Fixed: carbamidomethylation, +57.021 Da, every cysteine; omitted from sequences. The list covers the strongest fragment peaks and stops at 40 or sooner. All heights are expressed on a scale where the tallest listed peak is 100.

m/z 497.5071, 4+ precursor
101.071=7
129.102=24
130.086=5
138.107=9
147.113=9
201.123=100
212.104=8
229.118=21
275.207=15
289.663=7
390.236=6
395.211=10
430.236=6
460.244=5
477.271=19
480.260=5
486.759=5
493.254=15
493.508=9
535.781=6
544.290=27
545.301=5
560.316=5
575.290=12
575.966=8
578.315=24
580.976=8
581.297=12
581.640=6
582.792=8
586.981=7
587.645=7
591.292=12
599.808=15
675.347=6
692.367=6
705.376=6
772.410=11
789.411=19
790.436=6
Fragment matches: 147.113 is y(1) +K, 275.207 is y(2) +K, 138.107 is y(2)++, 390.236 is y(3) +D, 477.271 is y(4) +S, 578.315 is y(5) +T, 289.663 is y(5)++, 692.367 is y(6) +N, 789.411 is y(7) +P, 395.211 is y(7)++, 586.981 is y(15)+++, 229.118 is b(2) +DL, 535.781 is b(9)++, 599.808 is b(10)++ +Q, 129.102 is y(1)-H2O, 130.086 is y(1)-NH3, 460.244 is y(4)-NH3, 591.292 is b(10)-NH3++, 201.123 is a(2), 493.254 is prec-NH3++++, 212.104 is int(PN), 101.071 is imm. Q, 493.508 is prec-NH3++++ iso1
Proposed sequence: DLEDKKVNQQPNTSDKK
Confidence: very strong
Modifications: none
Theoretical neutral mass: 1986.0018 Da
Precursor error: -1.3 ppm
Cleavages seen: 9 of 16
From protein: Ubiquitin carboxyl-terminal hydrolase 14 (USP14, P54578)
Measured neutral mass: 1985.999 Da
Residues the ladder does not order: D1-L2, E3-Q9

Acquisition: Source organism: Homo sapiens. Digested with trypsin. Spectra were acquired by HCD fragmentation.